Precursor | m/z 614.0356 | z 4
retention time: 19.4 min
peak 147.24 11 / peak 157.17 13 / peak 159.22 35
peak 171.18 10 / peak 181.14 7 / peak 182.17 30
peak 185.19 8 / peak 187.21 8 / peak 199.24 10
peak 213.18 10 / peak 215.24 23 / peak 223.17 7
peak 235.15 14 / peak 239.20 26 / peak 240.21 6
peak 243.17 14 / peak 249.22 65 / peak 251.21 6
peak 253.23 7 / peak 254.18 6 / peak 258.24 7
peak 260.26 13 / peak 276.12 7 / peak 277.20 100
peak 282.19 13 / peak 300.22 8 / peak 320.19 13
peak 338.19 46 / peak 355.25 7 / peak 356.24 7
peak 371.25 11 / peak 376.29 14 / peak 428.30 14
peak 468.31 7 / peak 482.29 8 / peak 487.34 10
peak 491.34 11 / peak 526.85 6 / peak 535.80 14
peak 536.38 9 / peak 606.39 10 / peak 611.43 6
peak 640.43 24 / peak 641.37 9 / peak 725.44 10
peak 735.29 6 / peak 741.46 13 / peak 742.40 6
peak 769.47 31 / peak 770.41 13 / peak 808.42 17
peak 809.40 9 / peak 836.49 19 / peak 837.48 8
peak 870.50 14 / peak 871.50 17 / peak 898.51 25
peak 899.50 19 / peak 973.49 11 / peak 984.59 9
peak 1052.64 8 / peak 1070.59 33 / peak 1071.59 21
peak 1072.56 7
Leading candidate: GTLRPDEEPTTWPHTEDSQEK (0.99)
Modified residues: none
Elemental formula: C104H157N29O40
Calculated monoisotopic mass: 2452.1143 Da
Error: -0.4 ppm
Matched intensity: 34%
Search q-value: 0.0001
Source protein: ATP synthase subunit d, mitochondrial (LOC410557, A0A7M7GTN2)
Protein positions: 141-161
Precursor neutral mass: 2452.113 Da
Identified fragments: 159.22 -> Imm-W | 1070.59 -> y9 | 769.47 -> b7 | 898.51 -> b8 | 640.43 -> b6 | 1071.59 -> y9 M+1 | 836.49 -> y7 | 428.30 -> b4 | 870.50 -> a8 | 535.80 -> y9++ | 770.41 -> b7 M+1 | 147.24 -> y1 | 491.34 -> y4 | 973.49 -> y8 | 487.34 -> y8++ or y12+++ | 606.39 -> y5 | 641.37 -> b6 M+1 | 1052.64 -> y9-H2O | 837.48 -> y7 M+1 | 258.24 -> y2-H2O | 276.12 -> y2 | 735.29 -> y6

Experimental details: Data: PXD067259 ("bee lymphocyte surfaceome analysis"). Species sampled: Apis mellifera. Sample details: material: hemocytes; extract: cell-surface tryptic shaving peptides. Protease: trypsin. For these measurements the instrument was Orbitrap Exploris 240 and fragmentation was done by HCD. Fragments were measured at unit resolution, so match them within 0.5 m/z.